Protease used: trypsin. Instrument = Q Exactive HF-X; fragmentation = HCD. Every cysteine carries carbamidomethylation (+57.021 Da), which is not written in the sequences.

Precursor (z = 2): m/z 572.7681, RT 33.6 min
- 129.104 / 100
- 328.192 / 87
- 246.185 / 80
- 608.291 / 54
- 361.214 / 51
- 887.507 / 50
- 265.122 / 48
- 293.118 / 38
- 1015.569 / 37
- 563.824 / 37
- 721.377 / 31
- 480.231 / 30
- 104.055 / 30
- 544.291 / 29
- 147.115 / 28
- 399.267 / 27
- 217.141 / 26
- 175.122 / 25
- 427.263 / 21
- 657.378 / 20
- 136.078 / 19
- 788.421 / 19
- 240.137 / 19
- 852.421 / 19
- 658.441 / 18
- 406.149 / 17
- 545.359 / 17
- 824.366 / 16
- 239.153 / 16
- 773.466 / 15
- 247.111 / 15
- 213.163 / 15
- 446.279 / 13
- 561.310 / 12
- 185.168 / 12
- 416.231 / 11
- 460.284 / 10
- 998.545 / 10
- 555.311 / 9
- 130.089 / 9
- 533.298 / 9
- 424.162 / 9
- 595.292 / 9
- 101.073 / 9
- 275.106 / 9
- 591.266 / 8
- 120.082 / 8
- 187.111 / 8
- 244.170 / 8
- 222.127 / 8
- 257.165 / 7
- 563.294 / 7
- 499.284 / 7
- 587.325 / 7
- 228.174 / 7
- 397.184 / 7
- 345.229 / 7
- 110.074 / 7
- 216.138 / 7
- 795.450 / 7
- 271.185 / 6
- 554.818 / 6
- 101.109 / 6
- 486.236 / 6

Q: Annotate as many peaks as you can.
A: immonium Q at 101.073 | immonium M at 104.055 | immonium Y at 136.078 | y1 at 175.122 | a2 at 265.122 | b2-H2O at 275.106 | b2 at 293.118 | b3-H2O at 406.149 | y4-CH4SO at 416.231 | b3 at 424.162 | y4 at 480.231 | y5-CH4SO at 544.291 | y5-NH3 at 591.266 | y5 at 608.291 | y6-CH4SO at 657.378 | y6 at 721.377 | y7-CH4SO at 788.421 | y7 at 852.421

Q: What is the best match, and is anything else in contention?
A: {"EYMIQSM(ox)AR": "99%"}

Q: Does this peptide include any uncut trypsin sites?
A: None were missed.

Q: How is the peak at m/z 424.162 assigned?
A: m/z 424.162 is b3: the first 3 residues (EYM), charge 1+.